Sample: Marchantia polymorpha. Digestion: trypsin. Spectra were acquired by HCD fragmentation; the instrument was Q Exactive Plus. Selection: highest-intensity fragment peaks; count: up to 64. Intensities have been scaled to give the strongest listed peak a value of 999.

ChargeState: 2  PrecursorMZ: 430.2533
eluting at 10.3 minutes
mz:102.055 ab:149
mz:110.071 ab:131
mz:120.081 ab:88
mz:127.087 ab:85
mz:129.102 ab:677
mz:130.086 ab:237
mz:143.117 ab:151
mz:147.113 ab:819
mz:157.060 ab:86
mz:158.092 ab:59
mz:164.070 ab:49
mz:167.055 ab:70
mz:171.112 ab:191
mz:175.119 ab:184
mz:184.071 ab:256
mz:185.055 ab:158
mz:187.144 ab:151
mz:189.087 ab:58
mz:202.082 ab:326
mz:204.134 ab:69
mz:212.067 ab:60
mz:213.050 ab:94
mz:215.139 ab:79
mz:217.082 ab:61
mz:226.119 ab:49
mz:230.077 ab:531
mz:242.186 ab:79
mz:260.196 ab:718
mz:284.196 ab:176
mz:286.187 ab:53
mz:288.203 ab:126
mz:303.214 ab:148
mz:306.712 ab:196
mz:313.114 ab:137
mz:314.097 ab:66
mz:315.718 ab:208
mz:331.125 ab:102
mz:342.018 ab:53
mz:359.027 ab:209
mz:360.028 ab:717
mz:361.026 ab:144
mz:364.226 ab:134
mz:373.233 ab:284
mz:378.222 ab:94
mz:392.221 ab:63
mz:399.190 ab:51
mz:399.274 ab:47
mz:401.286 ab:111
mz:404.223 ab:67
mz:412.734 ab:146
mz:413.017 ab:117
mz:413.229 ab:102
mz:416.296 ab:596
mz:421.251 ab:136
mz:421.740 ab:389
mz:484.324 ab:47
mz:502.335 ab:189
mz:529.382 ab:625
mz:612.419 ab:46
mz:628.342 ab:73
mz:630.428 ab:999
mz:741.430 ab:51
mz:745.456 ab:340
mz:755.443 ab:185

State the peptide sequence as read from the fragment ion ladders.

Precursor: m/z 430.2533; charge: 2+; neutral mass: 858.492 Da.

Reading the y ions from the C-terminus, with water plus a proton (19.018) as the start:
y1 147.113: +128.095 = K
y2 303.214: +156.101 = R
y3 416.296: +113.082 = L/I
y4 529.382: +113.086 = L/I
y5 630.428: +101.046 = T
y6 745.456: +115.028 = D
Delta (MH+ - last y): 114.04 = N

b series, reading in from the N-terminus, initial value a proton (1.007):
b2 230.077: +229.070 = tentatively D + N, order unknown
b3 331.125: +101.048 = T

NDTIIRK, calculated mass 858.492 Da, is the peptide that was matched. The mass differences alone cannot distinguish L from I.

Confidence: confident, 99%
Peak labels:
y_1	147.113
y_2	303.214
y_3	416.296
y_4	529.382
y_5	630.428
y_5++	315.718
y_6	745.456
y_6++	373.233
b_2	230.077
b_3	331.125
y_1-H2O	129.102
y_1-NH3	130.086
y_2-NH3	286.187
y_3-NH3	399.274
y_5-H2O	612.419
y_5-H2O++	306.712
y_6-H2O++	364.226
b_2-H2O	212.067
b_2-NH3	213.050
b_3-H2O	313.114
b_3-NH3	314.097
a_2	202.082
precursor-H2O++	421.251
precursor-NH3++	421.740
int(TI-CO)	187.144
int(DT-CO)	189.087
int(TI)	215.139
int(DT)	217.082
int(TIIR)	484.324